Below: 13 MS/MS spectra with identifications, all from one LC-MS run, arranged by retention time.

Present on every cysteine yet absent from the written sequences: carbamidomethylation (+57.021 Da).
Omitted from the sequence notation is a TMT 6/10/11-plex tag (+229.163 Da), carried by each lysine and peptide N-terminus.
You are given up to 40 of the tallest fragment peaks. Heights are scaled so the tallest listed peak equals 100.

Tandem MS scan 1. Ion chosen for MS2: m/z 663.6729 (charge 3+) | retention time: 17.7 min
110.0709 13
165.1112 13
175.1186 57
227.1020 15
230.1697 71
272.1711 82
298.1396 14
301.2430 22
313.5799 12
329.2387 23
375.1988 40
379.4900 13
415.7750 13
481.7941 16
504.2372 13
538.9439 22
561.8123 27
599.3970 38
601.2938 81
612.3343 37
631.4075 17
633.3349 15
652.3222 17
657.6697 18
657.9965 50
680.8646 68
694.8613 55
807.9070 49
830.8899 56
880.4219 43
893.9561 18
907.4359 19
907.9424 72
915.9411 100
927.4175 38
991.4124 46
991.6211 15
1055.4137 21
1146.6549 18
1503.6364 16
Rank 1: VGSKCCTHPEAER
Confidence: high, 99%
Identified fragments: 175.1186 (y1) | 375.1988 (y3) | 504.2372 (y4) | 601.2938 (y5) | 830.8899 (y12^2) | 329.2387 (b1) | 415.7750 (b4^2) | 694.8613 (b8^2) | 807.9070 (b10^2) | 907.9424 (b12^2) | 301.2430 (a1) | 657.6697 (parent-18^3) | 657.9965 (parent-17^3) | 227.1020 (PE internal) | 298.1396 (PEA internal) | 110.0709 (immonium H) | 230.1697 (whole tag)

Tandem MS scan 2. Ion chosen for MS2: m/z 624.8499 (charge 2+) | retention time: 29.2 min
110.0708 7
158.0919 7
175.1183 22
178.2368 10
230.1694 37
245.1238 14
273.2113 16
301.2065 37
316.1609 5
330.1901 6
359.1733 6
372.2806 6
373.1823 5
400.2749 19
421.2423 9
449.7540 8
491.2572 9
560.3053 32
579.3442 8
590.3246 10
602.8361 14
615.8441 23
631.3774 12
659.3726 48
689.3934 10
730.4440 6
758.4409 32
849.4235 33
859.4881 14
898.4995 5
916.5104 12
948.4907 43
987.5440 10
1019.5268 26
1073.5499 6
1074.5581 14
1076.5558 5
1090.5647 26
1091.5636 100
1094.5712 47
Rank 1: AVCVVTGASR
Confidence: high, 99%
Identified fragments: 175.1183 (y1) | 491.2572 (y5) | 590.3246 (y6) | 689.3934 (y7) | 849.4235 (y8) | 948.4907 (y9) | 301.2065 (b1) | 400.2749 (b2) | 560.3053 (b3) | 659.3726 (b4) | 758.4409 (b5) | 859.4881 (b6) | 916.5104 (b7) | 987.5440 (b8) | 158.0919 (y1-17) | 245.1238 (y2-17) | 316.1609 (y3-17) | 373.1823 (y4-17) | 898.4995 (b7-18) | 273.2113 (a1) | 372.2806 (a2) | 631.3774 (a4) | 730.4440 (a5) | 615.8441 (parent-18^2) | 359.1733 (VCV internal) | 230.1694 (whole tag)

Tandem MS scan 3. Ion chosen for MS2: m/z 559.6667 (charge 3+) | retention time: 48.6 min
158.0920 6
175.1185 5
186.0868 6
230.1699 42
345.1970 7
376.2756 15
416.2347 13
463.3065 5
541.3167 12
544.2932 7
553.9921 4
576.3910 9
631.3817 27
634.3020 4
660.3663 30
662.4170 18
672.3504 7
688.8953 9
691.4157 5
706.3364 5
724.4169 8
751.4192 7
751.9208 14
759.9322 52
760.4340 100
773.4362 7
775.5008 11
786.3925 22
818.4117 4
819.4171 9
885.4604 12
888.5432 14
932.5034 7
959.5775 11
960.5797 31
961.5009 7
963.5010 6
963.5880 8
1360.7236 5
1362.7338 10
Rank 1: ADQAGNVIFRK
Confidence: high, 99%
Identified fragments: 376.2756 (y1) | 631.3817 (y9^2) | 688.8953 (y10^2) | 416.2347 (b2) | 544.2932 (b3) | 672.3504 (b5) | 786.3925 (b6) | 885.4604 (b7) | 662.4170 (y3-17) | 775.5008 (y4-17) | 553.9921 (parent-17^3) | 230.1699 (whole tag)

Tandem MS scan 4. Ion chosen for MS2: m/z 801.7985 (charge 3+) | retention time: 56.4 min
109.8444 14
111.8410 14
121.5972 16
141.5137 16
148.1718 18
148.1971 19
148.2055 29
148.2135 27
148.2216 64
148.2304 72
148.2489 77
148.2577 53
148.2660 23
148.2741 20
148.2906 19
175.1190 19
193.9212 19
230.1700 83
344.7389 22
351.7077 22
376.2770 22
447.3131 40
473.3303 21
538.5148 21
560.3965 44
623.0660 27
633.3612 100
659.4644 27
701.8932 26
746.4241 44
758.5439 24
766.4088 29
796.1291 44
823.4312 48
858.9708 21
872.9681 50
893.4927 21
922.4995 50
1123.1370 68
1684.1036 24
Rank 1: LGETYKDHENVVIAK
Confidence: high, 99%
Identified fragments: 376.2770 (y1) | 447.3131 (y2) | 560.3965 (y3) | 659.4644 (y4) | 758.5439 (y5) | 633.3612 (b7^2) | 701.8932 (b8^2) | 766.4088 (b9^2) | 823.4312 (b10^2) | 872.9681 (b11^2) | 922.4995 (b12^2) | 796.1291 (parent-17^3) | 230.1700 (whole tag)

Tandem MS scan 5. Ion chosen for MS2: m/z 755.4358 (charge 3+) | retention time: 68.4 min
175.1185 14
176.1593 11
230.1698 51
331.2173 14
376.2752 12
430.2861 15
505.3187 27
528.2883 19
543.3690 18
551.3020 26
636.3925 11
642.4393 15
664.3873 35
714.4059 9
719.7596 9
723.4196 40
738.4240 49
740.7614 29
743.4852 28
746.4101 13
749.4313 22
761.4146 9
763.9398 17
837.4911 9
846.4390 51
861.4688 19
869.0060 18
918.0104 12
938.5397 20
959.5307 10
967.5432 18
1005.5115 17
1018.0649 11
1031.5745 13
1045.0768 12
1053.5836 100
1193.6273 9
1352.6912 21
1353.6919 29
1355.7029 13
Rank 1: TVIVTPSQRDTVPLPAGGAR
Confidence: high, 99%
Identified fragments: 175.1185 (y1) | 528.2883 (y6) | 738.4240 (y8) | 837.4911 (y9) | 938.5397 (y10) | 761.4146 (y15^2) | 861.4688 (y17^2) | 918.0104 (y18^2) | 967.5432 (y19^2) | 331.2173 (b1) | 430.2861 (b2) | 543.3690 (b3) | 642.4393 (b4) | 743.4852 (b5) | 714.4059 (b11^2) | 763.9398 (b12^2) | 869.0060 (b14^2) | 749.4313 (parent-18^3) | 230.1698 (whole tag)

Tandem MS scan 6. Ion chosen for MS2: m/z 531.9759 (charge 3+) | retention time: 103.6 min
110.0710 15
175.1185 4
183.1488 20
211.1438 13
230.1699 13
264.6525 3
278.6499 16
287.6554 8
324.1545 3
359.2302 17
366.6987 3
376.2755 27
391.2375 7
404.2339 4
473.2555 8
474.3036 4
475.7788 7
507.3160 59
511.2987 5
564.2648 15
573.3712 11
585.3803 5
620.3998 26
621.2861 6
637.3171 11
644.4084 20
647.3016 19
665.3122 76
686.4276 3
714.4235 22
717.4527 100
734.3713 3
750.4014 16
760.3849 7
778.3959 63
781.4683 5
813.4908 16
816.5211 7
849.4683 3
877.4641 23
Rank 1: SSCTIVPLMK
Confidence: high, 99%
Identified fragments: 376.2755 (y1) | 507.3160 (y2) | 620.3998 (y3) | 717.4527 (y4) | 359.2302 (y4^2) | 816.5211 (y5) | 404.2339 (b2) | 564.2648 (b3) | 665.3122 (b4) | 778.3959 (b5) | 877.4641 (b6) | 647.3016 (b4-18) | 760.3849 (b5-18) | 637.3171 (a4) | 750.4014 (a5) | 849.4683 (a6) | 183.1488 (PL-28 internal) | 211.1438 (PL internal) | 230.1699 (whole tag)

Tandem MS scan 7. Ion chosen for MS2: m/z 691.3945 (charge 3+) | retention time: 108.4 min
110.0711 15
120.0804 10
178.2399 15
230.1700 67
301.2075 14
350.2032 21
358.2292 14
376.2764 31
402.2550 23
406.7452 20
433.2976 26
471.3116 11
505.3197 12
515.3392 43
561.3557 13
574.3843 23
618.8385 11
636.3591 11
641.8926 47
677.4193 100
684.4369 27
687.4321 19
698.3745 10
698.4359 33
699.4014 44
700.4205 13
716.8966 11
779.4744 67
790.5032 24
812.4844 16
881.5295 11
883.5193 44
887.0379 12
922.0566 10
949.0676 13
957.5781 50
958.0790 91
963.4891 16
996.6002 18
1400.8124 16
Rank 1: QLNNLALLCQNQGK
Confidence: high, 99%
Identified fragments: 376.2764 (y1) | 433.2976 (y2) | 561.3557 (y3) | 963.4891 (y6) | 358.2292 (b1) | 471.3116 (b2) | 699.4014 (b4) | 812.4844 (b5) | 883.5193 (b6) | 996.6002 (b7) | 230.1700 (whole tag)

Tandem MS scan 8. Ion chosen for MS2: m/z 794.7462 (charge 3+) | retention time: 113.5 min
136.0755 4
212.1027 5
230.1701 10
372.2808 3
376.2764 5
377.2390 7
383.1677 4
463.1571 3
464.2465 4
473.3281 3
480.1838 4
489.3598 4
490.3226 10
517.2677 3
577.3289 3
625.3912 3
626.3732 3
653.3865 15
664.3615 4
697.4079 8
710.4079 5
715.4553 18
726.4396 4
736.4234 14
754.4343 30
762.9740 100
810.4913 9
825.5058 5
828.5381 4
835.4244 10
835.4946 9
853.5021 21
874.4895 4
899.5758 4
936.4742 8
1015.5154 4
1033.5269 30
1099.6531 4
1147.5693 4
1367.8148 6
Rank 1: FLYTVPNGNNPTGNSLTTSR
Confidence: high, 99%
Identified fragments: 464.2465 (y4) | 577.3289 (y5) | 664.3615 (y6) | 835.4244 (y8) | 936.4742 (y9) | 1033.5269 (y10) | 517.2677 (y10^2) | 1147.5693 (y11) | 377.2390 (b1) | 490.3226 (b2) | 653.3865 (b3) | 754.4343 (b4) | 853.5021 (b5) | 1015.5154 (y10-18) | 736.4234 (b4-18) | 835.4946 (b5-18) | 625.3912 (a3) | 726.4396 (a4) | 825.5058 (a5) | 212.1027 (PN internal) | 383.1677 (PNGN internal) | 136.0755 (immonium Y) | 230.1701 (whole tag)

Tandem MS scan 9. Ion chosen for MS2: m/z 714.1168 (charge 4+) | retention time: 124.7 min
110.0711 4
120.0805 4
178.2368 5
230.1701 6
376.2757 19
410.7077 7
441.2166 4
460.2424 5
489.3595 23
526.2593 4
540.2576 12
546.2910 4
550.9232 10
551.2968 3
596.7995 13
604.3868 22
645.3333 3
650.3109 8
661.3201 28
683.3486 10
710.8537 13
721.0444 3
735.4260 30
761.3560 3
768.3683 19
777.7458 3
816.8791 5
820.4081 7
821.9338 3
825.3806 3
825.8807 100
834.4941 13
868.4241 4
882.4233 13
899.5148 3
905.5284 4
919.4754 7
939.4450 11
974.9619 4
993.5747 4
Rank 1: AGGMHHVCIEVDDINAAVMDLK
Confidence: high, 99%
Identified fragments: 376.2757 (y1) | 489.3595 (y2) | 604.3868 (y3) | 735.4260 (y4) | 834.4941 (y5) | 905.5284 (y6) | 546.2910 (b4) | 683.3486 (b5) | 820.4081 (b6) | 410.7077 (b6^2) | 919.4754 (b7) | 460.2424 (b7^2) | 540.2576 (b8^2) | 596.7995 (b9^2) | 661.3201 (b10^2) | 441.2166 (b10^3) | 710.8537 (b11^2) | 768.3683 (b12^2) | 825.8807 (b13^2) | 550.9232 (b13^3) | 882.4233 (b14^2) | 939.4450 (b15^2) | 974.9619 (b16^2) | 650.3109 (b16^3) | 816.8791 (b13-18^2) | 110.0711 (immonium H) | 230.1701 (whole tag)

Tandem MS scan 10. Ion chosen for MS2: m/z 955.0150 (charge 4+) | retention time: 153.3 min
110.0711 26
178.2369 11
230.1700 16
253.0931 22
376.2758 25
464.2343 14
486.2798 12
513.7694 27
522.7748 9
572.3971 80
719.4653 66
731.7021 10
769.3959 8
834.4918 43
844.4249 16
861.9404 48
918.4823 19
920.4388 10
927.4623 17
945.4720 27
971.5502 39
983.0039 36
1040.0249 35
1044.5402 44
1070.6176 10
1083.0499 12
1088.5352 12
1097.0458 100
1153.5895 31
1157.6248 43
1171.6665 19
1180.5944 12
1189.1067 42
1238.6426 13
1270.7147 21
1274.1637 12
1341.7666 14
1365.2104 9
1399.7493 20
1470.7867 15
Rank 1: LENEETVLLEAHDLENNIAVAVTVHDFPVK
Confidence: high, 99%
Identified fragments: 376.2758 (y1) | 572.3971 (y3) | 719.4653 (y4) | 834.4918 (y5) | 971.5502 (y6) | 486.2798 (y6^2) | 1070.6176 (y7) | 1171.6665 (y8) | 1341.7666 (y10) | 844.4249 (b5) | 945.4720 (b6) | 1044.5402 (b7) | 1157.6248 (b8) | 1270.7147 (b9) | 1399.7493 (b10) | 1470.7867 (b11) | 861.9404 (b13^2) | 918.4823 (b14^2) | 983.0039 (b15^2) | 1040.0249 (b16^2) | 1097.0458 (b17^2) | 1153.5895 (b18^2) | 1189.1067 (b19^2) | 1238.6426 (b20^2) | 1274.1637 (b21^2) | 927.4623 (b6-18) | 1088.5352 (b17-17^2) | 1180.5944 (b19-17^2) | 1365.2104 (b23-18^2) | 253.0931 (HD internal) | 110.0711 (immonium H) | 230.1700 (whole tag)

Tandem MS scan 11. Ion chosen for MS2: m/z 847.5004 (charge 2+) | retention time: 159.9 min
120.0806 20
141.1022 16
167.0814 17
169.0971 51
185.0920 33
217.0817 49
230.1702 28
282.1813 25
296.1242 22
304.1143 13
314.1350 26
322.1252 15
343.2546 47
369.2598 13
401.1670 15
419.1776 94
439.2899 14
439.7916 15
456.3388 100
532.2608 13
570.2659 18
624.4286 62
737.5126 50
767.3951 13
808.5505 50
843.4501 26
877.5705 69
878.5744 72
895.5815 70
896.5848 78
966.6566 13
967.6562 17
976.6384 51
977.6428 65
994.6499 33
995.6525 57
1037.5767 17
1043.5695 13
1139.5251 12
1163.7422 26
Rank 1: LLPALASVPALPSES
Confidence: high, 99%
Identified fragments: 322.1252 (y3) | 419.1776 (y4) | 532.2608 (y5) | 343.2546 (b1) | 456.3388 (b2) | 624.4286 (b4) | 737.5126 (b5) | 808.5505 (b6) | 895.5815 (b7) | 994.6499 (b8) | 217.0817 (y2-18) | 304.1143 (y3-18) | 401.1670 (y4-18) | 877.5705 (b7-18) | 976.6384 (b8-18) | 966.6566 (a8) | 141.1022 (PA-28 internal) | 167.0814 (PS-18 internal) | 169.0971 (PA internal) | 185.0920 (PS internal) | 282.1813 (LPA internal) | 296.1242 (PSE-18 internal) | 314.1350 (PSE internal) | 230.1702 (whole tag) | 878.5744 (b7-18 M+1) | 896.5848 (b7 M+1)

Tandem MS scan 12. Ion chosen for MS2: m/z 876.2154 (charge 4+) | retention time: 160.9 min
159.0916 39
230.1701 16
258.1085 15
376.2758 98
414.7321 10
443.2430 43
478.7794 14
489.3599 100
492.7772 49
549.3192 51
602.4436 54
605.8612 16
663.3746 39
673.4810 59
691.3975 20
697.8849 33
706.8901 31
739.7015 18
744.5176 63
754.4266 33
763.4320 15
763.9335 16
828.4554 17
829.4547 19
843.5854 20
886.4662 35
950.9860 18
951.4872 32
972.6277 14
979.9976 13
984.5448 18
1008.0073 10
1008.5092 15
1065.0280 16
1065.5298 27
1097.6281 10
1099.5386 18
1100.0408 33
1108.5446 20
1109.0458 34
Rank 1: NVTFHGVLLDSLMDEGGNSWQEVAALLK
Confidence: high, 99%
Identified fragments: 376.2758 (y1) | 489.3599 (y2) | 602.4436 (y3) | 673.4810 (y4) | 744.5176 (y5) | 843.5854 (y6) | 972.6277 (y7) | 691.3975 (b4) | 828.4554 (b5) | 414.7321 (b5^2) | 443.2430 (b6^2) | 984.5448 (b7) | 492.7772 (b7^2) | 1097.6281 (b8) | 549.3192 (b8^2) | 605.8612 (b9^2) | 663.3746 (b10^2) | 706.8901 (b11^2) | 763.4320 (b12^2) | 886.4662 (b14^2) | 950.9860 (b15^2) | 1008.0073 (b17^2) | 1065.0280 (b18^2) | 1108.5446 (b19^2) | 763.9335 (y12-18^2) | 979.9976 (y16-18^2) | 697.8849 (b11-18^2) | 754.4266 (b12-18^2) | 1099.5386 (b19-18^2) | 1100.0408 (b19-17^2) | 258.1085 (QE internal) | 159.0916 (immonium W) | 230.1701 (whole tag) | 951.4872 (b15^2 M+1) | 1008.5092 (b17^2 M+1) | 1065.5298 (b18^2 M+1) | 1109.0458 (b19^2 M+1)

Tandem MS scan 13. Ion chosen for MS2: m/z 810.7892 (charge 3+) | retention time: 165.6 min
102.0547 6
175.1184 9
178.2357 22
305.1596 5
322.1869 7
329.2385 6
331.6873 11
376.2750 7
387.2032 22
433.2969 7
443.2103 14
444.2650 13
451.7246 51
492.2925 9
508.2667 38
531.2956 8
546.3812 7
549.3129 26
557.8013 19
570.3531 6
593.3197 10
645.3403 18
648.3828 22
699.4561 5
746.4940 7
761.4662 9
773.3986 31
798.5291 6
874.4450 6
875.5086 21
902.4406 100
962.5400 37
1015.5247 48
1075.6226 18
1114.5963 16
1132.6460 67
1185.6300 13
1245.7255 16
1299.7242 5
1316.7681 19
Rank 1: VDSNQELVALGLSNLVGGIFR
Confidence: high, 99%
Identified fragments: 175.1184 (y1) | 322.1869 (y2) | 492.2925 (y4) | 549.3129 (y5) | 648.3828 (y6) | 761.4662 (y7) | 875.5086 (y8) | 962.5400 (y9) | 1075.6226 (y10) | 1132.6460 (y11) | 1245.7255 (y12) | 1316.7681 (y13) | 329.2385 (b1) | 444.2650 (b2) | 531.2956 (b3) | 645.3403 (b4) | 773.3986 (b5) | 902.4406 (b6) | 1015.5247 (b7) | 1114.5963 (b8) | 1185.6300 (b9) | 305.1596 (y2-17) | 874.4450 (a6) | 102.0547 (immonium E)

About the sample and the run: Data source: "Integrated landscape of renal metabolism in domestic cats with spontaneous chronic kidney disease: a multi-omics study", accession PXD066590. Source species: Felis catus. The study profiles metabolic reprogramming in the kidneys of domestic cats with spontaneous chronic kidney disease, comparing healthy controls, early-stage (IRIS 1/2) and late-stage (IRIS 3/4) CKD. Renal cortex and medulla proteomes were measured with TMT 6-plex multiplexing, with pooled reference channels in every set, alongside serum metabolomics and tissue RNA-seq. Tissue bead-beaten in RIPA, spiked with beta-lactoglobulin, reduced, alkylated, acetone precipitated, trypsin/Lys-C digested, TMT 6-plex labelled, pooled, RP and SCX cleaned; nanoLC-MS/MS on Orbitrap Fusion Lumos, three injections per TMT set. Sample details: material: kidney medulla. The proteins had been digested by trypsin. Acquisition was done on Orbitrap Fusion Lumos.